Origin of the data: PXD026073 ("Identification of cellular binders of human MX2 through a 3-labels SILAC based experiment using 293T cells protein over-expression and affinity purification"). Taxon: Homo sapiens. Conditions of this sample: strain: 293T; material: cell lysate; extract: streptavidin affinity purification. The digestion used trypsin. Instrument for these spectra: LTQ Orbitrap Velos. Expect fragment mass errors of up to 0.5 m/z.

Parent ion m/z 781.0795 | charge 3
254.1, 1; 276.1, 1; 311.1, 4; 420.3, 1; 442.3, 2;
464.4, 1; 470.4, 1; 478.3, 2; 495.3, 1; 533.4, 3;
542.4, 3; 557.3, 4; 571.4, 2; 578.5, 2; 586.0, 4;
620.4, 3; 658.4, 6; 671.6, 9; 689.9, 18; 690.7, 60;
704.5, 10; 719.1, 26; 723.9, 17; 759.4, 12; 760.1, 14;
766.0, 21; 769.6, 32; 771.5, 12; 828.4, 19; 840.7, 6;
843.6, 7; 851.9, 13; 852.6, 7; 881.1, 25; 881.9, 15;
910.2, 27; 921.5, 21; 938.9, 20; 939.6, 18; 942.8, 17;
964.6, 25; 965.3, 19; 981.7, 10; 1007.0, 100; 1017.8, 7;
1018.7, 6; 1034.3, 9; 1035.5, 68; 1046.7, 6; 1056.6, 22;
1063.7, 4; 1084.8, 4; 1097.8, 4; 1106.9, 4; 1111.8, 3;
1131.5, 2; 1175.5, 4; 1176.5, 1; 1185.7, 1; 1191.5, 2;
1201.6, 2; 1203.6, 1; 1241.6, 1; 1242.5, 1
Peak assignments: y4 = 557.3 | y5 = 658.4 | y6 = 771.5 | y10 = 1201.6 | y17++ = 1007.0 | y18++ = 1056.6 | b11 = 1241.6 | b3-H2O = 311.1
Suggested sequence: [Carbamidomethyl]-ATVPC[Carbamidomethyl]LAEKLTSELITHIC[Carbamidomethyl]K
How sure: uncertain
Not ruled out: ATVPC[Carbamidomethyl]LAEK[Carbamidomethyl]LTSELITHIC[Carbamidomethyl]K [outside chance]; ATVPC[Carbamidomethyl]LAE[Carbamidomethyl]KLTSELITHIC[Carbamidomethyl]K [outside chance]